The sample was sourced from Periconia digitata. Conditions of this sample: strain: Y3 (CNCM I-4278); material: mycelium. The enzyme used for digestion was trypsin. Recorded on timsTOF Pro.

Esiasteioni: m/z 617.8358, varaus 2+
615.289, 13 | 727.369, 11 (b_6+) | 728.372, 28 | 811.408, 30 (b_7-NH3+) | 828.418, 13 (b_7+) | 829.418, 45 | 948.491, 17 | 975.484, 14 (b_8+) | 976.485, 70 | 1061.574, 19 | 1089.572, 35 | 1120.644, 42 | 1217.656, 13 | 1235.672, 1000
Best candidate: DRNDLITFLK
Probability: 0.90
Runners-up: n/a
PTMs: none
Formula: C55H91N15O17
Theoretical neutral mass: 1233.6717 Da
Share of listed intensity explained: 5%
Bond coverage: 3 of 9
Protein: Cytochrome c (PDIGIT_LOCUS12713, A0A9W4UR09)
Location: 143-152
Organism: Periconia digitata
Neutral mass: 1233.657 Da